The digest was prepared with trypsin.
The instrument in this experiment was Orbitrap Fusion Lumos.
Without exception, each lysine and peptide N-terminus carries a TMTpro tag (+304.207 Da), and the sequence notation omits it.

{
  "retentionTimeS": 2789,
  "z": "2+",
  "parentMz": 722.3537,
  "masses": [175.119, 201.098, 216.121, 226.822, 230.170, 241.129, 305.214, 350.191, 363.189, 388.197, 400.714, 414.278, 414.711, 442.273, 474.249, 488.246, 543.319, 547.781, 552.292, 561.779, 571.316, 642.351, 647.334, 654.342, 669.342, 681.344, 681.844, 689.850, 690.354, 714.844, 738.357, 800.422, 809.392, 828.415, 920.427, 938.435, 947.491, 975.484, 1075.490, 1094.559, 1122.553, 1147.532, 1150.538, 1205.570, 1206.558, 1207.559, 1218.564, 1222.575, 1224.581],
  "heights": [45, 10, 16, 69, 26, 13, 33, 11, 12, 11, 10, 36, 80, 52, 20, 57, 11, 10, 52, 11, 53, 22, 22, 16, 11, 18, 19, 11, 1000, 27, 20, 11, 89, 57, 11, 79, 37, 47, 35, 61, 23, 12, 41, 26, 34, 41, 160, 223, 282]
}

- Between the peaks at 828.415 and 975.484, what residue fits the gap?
  Here the gap is 147.069, a match for phenylalanine (F) with its residue mass of 147.068.

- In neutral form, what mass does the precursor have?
  1442.693 Da, i.e. (m/z − 1.00728) × 2.

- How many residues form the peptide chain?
  Number of residues: 9.

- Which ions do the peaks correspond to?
  175.119: y1, 442.273: b1, 571.316: b2, 642.351: b3, 350.191: b4(2+), 828.415: b5, 414.711: b5(2+), 975.484: b6, 488.246: b6(2+), 1122.553: b7, 561.779: b7(2+), 552.292: y4-64, 738.357: y6-64, 809.392: y7-64, 938.435: y8-64, 414.278: a1, 543.319: a2, 800.422: a5, 947.491: a6, 1094.559: a7, 690.354: p-64(2+), 305.214: whole tag

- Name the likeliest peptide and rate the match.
  HEAGEFFM[+15.9949]R
Estimated probability: 0.99

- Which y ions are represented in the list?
  y1.

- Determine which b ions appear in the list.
  b1, b2, b3, b4, b5, b6 and b7.

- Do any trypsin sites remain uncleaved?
  No missed sites.